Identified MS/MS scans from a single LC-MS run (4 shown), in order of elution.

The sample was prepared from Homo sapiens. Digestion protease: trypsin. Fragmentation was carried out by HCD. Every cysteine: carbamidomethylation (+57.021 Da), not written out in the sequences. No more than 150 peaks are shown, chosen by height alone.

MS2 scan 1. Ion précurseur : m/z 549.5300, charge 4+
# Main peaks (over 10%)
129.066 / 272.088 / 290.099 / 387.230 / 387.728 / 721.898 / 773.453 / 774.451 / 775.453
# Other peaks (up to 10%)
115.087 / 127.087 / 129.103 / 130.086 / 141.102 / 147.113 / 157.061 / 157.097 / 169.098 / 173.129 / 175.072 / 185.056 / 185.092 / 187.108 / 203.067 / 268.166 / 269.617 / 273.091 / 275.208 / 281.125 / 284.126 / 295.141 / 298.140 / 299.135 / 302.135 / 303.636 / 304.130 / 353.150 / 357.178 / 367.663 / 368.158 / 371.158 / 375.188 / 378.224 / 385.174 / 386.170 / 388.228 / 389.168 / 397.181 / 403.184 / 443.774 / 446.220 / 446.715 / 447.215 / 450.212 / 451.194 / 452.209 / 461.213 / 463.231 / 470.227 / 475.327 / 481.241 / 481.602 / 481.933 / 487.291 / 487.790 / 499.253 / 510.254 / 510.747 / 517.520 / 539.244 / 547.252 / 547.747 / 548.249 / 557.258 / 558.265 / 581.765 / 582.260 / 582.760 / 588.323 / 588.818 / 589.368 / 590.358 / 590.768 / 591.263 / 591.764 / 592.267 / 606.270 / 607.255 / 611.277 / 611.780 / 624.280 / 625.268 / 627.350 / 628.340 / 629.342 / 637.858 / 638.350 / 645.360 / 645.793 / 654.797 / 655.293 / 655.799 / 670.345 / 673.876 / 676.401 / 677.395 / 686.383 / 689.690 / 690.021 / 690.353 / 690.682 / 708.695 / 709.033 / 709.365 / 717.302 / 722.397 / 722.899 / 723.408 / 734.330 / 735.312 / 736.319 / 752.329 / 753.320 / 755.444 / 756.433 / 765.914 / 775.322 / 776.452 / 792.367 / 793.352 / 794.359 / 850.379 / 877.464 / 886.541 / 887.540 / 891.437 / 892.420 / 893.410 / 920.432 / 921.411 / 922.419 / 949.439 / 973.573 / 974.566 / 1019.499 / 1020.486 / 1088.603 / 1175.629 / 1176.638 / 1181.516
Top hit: AGPSQ(+0.98)HSSPAVSDSLPSNSLKK
Chance of being right: 98%
Explained intensity: 75%
Identified fragments: 773.453 y7 | 774.451 y7 isotope | 387.230 y7²⁺ | 775.453 y7 2nd isotope | 129.066 b2 | 387.728 y7²⁺ isotope | 272.088 internal-SDS-H2O | 290.099 internal-SDS | 721.898 y14²⁺ | 588.323 y11²⁺ | 676.401 y6 | 921.411 b10 | 722.397 y14²⁺ isotope | 203.067 internal-SD | 627.350 internal-PSNSLK | 129.103 y1-H2O | 169.098 internal-PA | 147.113 y1 | 753.320 b8 | 756.433 y7-NH3 | 557.258 internal-PAVSDS | 755.444 y7-H2O | 1020.486 b11 | 690.021 y20³⁺ isotope | 922.419 b10 isotope | 689.690 y20³⁺ | 185.092 internal-PS | 470.227 internal-PAVSD | 637.858 y12²⁺ | 388.228 y7²⁺ 2nd isotope | 268.166 internal-PAV | 481.602 y14³⁺ | 655.293 b14²⁺ | 722.899 y14²⁺ 2nd isotope | 517.520 y20⁴⁺ | 850.379 b9 | 735.312 b8-H2O | 973.573 y9 | 776.452 y7 3rd isotope | 275.208 y2 | 475.327 y4 | 589.368 y5 | 1175.629 y11 | 886.541 y8 | 481.933 y14³⁺ isotope | 157.097 internal-PS-CO | 461.213 b10²⁺ | 141.102 internal-PA-CO | 403.184 internal-SDSL | 499.253 internal-PSNSL | 386.170 internal-PSNS | 510.747 b11²⁺ | 709.033 y21³⁺ isotope | 487.291 y9²⁺ | 130.086 y1-NH3 | 736.319 b8-H2O isotope | 295.141 b4-H2O | 157.061 internal-SS-H2O | 1176.638 y11 isotope | 443.774 y8²⁺ | 452.209 b10-H2O²⁺ | 1088.603 y10 | 378.224 y7-H2O²⁺ | 690.353 y20³⁺ 2nd isotope | 451.194 internal-PSQ(+0.98)H | 185.056 internal-SD-H2O | 887.540 y8 isotope | 284.126 internal-VSD-H2O | 281.125 b6-H2O²⁺ | 371.158 internal-GPSQ(+0.98) | 299.135 internal-PSN | 175.072 internal-SS | 302.135 internal-VSD | 273.091 internal-SDS-H2O isotope | 368.158 b8-H2O²⁺ | 877.464 y17²⁺ | 655.799 b14²⁺ isotope | 708.695 y21³⁺ | 558.265 internal-PAVSDS isotope | 709.365 y21³⁺ 2nd isotope | 187.108 internal-VS | 893.410 a10 | 389.168 internal-VSDS | 690.682 y20³⁺ 3rd isotope

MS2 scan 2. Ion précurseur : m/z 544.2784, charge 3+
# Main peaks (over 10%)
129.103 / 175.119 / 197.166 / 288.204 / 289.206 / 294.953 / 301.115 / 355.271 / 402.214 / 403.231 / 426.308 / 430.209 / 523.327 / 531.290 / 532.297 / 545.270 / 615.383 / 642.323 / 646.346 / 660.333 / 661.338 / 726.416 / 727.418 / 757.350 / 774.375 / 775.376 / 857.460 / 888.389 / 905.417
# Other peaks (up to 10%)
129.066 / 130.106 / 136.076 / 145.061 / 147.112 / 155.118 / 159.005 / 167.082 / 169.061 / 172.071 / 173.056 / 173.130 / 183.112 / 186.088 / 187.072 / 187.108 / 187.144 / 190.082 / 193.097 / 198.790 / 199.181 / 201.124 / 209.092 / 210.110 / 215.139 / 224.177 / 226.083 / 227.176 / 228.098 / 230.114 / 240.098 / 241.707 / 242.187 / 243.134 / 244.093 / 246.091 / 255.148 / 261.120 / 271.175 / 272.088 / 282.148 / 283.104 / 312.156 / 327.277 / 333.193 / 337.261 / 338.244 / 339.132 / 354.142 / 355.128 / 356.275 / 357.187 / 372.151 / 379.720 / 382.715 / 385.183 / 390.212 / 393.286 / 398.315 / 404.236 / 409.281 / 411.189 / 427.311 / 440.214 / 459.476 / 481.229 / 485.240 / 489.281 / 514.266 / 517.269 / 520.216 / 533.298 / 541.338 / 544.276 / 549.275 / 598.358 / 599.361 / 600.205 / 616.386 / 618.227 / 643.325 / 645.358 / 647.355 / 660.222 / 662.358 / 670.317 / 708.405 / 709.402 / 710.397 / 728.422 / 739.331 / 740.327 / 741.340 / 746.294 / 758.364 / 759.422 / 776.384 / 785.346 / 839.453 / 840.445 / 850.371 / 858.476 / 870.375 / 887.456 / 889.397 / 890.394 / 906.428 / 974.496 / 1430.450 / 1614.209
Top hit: KILAN(+0.98)GQMNEQDIR
Chance of being right: 99%
Explained intensity: 67%
Identified fragments: 288.204 y2 | 726.416 b7 | 774.375 y6 | 531.290 y4 | 403.231 y3 | 660.333 y5 | 175.119 y1 | 727.418 b7 isotope | 757.350 y6-NH3 | 426.308 b4 | 775.376 y6 isotope | 355.271 b3 | 905.417 y7 | 661.338 y5 isotope | 888.389 y7-NH3 | 289.206 y2 isotope | 857.460 b8 | 523.327 b5-H2O | 642.323 y5-H2O | 532.297 y4 isotope | 301.115 internal-N(+0.98)GQ | 372.151 internal-NEQ | 244.093 internal-NE | 708.405 b7-H2O | 541.338 b5 | 906.428 y7 isotope | 598.358 b6 | 186.088 internal-GQ | 889.397 y7-NH3 isotope | 427.311 b4 isotope | 242.187 b2 | 337.261 b3-H2O | 356.275 b3 isotope | 226.083 internal-NE-H2O | 404.236 y3 isotope | 354.142 internal-NEQ-H2O | 643.325 y5-H2O isotope | 327.277 a3 | 227.176 internal-IL | 514.266 y4-NH3 | 599.361 b6 isotope | 776.384 y6 2nd isotope | 398.315 a4 | 246.091 internal-MN | 728.422 b7 2nd isotope | 145.061 internal-N(+0.98)G-CO | 224.177 b2-H2O | 533.298 y4 2nd isotope | 839.453 b8-H2O | 890.394 y7-NH3 2nd isotope | 338.244 b3-NH3 | 173.056 internal-N(+0.98)G | 409.281 b4-NH3 | 199.181 internal-IL-CO | 271.175 b5²⁺ | 187.072 internal-AN(+0.98)

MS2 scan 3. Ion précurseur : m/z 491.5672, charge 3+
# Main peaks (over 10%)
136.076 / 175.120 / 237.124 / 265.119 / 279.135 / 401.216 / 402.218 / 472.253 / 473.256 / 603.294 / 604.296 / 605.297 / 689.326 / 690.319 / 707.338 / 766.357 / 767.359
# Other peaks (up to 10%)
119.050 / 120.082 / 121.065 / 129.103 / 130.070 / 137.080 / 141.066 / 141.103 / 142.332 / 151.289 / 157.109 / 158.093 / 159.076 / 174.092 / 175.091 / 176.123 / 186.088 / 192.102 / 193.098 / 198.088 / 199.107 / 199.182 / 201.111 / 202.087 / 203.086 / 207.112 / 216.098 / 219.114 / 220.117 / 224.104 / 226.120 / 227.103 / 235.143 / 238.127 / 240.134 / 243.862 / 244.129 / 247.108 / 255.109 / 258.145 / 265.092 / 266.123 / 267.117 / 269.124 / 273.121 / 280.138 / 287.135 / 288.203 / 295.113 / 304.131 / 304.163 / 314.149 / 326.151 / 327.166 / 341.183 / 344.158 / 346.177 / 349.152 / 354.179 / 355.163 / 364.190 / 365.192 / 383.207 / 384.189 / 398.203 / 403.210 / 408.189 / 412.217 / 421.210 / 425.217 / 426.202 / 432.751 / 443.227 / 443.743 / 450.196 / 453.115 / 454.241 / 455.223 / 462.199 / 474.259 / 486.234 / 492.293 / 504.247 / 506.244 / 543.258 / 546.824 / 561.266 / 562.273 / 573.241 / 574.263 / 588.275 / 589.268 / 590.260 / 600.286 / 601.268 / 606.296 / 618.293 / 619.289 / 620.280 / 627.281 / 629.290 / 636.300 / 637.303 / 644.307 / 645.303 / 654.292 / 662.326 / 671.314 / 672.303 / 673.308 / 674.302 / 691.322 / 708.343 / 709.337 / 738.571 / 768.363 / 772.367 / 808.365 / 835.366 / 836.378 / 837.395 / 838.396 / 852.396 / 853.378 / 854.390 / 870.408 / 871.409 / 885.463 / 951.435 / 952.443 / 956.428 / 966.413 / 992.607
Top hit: TYVGTNAYMAPER
Chance of being right: 99%
Explained intensity: 84%
Identified fragments: 603.294 y5 | 136.076 imm. Y | 472.253 y4 | 401.216 y3 | 237.124 a2 | 604.296 y5 isotope | 766.357 y6 | 175.120 y1 | 707.338 b7 | 473.256 y4 isotope | 265.119 b2 | 689.326 b7-H2O | 605.297 y5 2nd isotope | 767.359 y6 isotope | 402.218 y3 isotope | 690.319 b7-NH3 | 384.189 y3-NH3 | 137.080 imm. Y isotope | 238.127 a2 isotope | 267.117 internal-YM-CO | 618.293 b6-H2O | 636.300 b6 | 708.343 b7 isotope | 853.378 b8-NH3 | 870.408 b8 | 344.158 internal-GTNA | 304.163 y2 | 606.296 y5 3rd isotope | 852.396 b8-H2O | 691.322 b7-NH3 isotope | 768.363 y6 2nd isotope | 474.259 y4 2nd isotope | 837.395 y7 | 295.113 internal-YM | 227.103 internal-PE | 203.086 internal-MA | 266.123 b2 isotope | 175.091 internal-MA-CO | 273.121 internal-GTN | 364.190 b3 | 455.223 y4-NH3 | 199.107 internal-PE-CO | 637.303 b6 isotope | 216.098 internal-TN | 201.111 y3²⁺ | 158.093 y1-NH3 | 504.247 b5-H2O | 349.152 internal-NAY | 240.134 internal-VGT-H2O | 287.135 y2-NH3 | 951.435 y8 | 871.409 b8 isotope | 838.396 y7 isotope | 247.108 b2-H2O | 383.207 y3-H2O | 176.123 y1 isotope | 365.192 b3 isotope | 258.145 internal-VGT | 454.241 y4-H2O | 186.088 internal-NA | 198.088 internal-TN-H2O | 421.210 b4 | 346.177 b3-H2O | 255.109 internal-GTN-H2O | 159.076 internal-GT | 450.196 internal-TNAY | 141.066 internal-GT-H2O | 157.109 y1-H2O

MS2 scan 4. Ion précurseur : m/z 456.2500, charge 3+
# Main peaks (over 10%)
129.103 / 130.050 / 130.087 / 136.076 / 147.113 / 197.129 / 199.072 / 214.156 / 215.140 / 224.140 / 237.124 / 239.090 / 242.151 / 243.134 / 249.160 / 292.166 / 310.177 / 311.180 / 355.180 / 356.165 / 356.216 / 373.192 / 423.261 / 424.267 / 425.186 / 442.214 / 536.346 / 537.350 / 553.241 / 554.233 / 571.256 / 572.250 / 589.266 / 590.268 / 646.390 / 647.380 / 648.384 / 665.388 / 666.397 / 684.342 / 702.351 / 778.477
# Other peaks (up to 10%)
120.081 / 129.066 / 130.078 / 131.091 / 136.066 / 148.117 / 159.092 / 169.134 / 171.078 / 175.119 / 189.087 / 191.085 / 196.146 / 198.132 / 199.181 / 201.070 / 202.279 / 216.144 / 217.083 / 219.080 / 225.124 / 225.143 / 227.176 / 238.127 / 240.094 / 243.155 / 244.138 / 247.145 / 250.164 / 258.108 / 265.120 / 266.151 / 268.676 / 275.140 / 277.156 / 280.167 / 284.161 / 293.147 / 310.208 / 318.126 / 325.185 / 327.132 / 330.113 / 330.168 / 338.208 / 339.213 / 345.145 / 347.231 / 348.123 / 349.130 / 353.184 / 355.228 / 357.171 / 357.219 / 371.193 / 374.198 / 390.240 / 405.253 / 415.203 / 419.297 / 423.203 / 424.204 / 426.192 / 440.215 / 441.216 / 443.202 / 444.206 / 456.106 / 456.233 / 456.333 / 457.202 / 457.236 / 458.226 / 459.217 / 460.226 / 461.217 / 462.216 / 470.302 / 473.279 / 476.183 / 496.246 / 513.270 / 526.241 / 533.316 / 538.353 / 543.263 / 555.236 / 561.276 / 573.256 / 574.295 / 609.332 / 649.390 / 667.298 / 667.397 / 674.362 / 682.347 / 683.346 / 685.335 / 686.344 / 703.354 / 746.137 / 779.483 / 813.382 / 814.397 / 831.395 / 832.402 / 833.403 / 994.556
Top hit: QIMSELEILYK
Chance of being right: 99%
Explained intensity: 79%
Identified fragments: 310.177 y2 | 536.346 y4 | 665.388 y5 | 423.261 y3 | 571.256 b5-H2O | 147.113 y1 | 589.266 b5 | 537.350 y4 isotope | 666.397 y5 isotope | 647.380 y5-H2O | 136.076 imm. Y | 129.103 y1-H2O | 130.087 y1-NH3 | 199.072 internal-SE-H2O | 242.151 b2 | 243.134 internal-EL | 311.180 y2 isotope | 424.267 y3 isotope | 292.166 y2-H2O | 224.140 b2-H2O | 355.180 b3-H2O | 373.192 b3 | 356.165 b3-NH3 | 778.477 y6 | 215.140 internal-EL-CO | 356.216 internal-LEI | 214.156 a2 | 648.384 y5-H2O isotope | 442.214 b4-H2O | 249.160 internal-LY-CO | 684.342 b6-H2O | 702.351 b6 | 590.268 b5 isotope | 338.208 internal-LEI-H2O | 199.181 internal-IL-CO | 227.176 internal-IL | 201.070 internal-MS-H2O | 217.083 internal-SE | 225.124 b2-NH3 | 831.395 b7 | 779.483 y6 isotope | 443.202 b4-NH3 | 330.113 internal-MSE-H2O | 460.226 b4 | 813.382 b7-H2O | 348.123 internal-MSE | 330.168 internal-SEL | 219.080 internal-MS | 667.397 y5 2nd isotope | 703.354 b6 isotope | 538.353 y4 2nd isotope | 357.171 b3-NH3 isotope | 649.390 y5-H2O 2nd isotope | 148.117 y1 isotope | 191.085 internal-MS-CO | 277.156 internal-LY | 243.155 b2 isotope | 832.402 b7 isotope | 374.198 b3 isotope | 444.206 b4-NH3 isotope | 339.213 internal-LEI-H2O isotope | 268.676 y4²⁺ | 994.556 y8 | 390.240 internal-ILY | 833.403 b7 2nd isotope | 357.219 internal-LEI isotope | 216.144 internal-EL-CO isotope | 244.138 internal-EL isotope | 405.253 y3-H2O | 250.164 internal-LY-CO isotope | 225.143 b2-H2O isotope | 189.087 internal-SE-CO | 561.276 a5 | 131.091 y1-NH3 isotope | 349.130 internal-MSE isotope